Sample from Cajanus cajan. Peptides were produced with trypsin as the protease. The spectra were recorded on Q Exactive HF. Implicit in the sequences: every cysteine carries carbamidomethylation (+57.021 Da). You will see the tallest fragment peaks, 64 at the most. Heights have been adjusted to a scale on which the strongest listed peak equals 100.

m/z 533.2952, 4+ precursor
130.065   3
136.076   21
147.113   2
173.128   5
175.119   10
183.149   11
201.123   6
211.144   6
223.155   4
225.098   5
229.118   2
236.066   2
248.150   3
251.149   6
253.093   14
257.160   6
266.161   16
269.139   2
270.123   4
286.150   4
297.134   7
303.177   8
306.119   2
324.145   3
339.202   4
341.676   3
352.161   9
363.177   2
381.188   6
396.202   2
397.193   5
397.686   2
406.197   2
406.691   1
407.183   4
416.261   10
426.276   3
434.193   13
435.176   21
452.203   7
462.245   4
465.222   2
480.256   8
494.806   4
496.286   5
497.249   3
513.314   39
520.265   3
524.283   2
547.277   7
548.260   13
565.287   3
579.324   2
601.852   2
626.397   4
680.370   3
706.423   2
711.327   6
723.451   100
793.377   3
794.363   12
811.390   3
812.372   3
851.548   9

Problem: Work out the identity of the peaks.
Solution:
mz,ion
136.076,imm Y
173.128,int TV-CO
175.119,y1
183.149,int PL-CO
201.123,int TV
211.144,int PL
223.155,int HL-CO
225.098,int DH-CO
251.149,int HL
253.093,int DH
257.160,y4++
266.161,int HK
286.150,y2-NH3
297.134,b2-H2O
303.177,y2
324.145,int WH
339.202,int PIQ
352.161,int VDH
381.188,int DHK
406.197,b6-H2O++
406.691,b6-NH3++
416.261,y3
426.276,y7++
434.193,b3-H2O
435.176,b3-NH3
452.203,b3
480.256,int VDHK
494.806,y8++
496.286,y4-NH3
513.314,y4
547.277,b4-H2O
548.260,b4-NH3
565.287,b4
601.852,y10++
626.397,y5
706.423,y6-NH3
711.327,b5-NH3
723.451,y6
811.390,b6-H2O
812.372,b6-NH3
851.548,y7

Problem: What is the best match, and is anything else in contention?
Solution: QWHLYTVVDHKPLPIQR
Estimated confidence: 99%
Not ruled out: none

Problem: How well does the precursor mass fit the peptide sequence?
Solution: The computed m/z is 533.2956; the error is therefore -0.8 ppm.

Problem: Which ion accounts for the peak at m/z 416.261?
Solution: You are looking at y3 at m/z 416.261, which corresponds to the last 3 residues (IQR), charge 1+.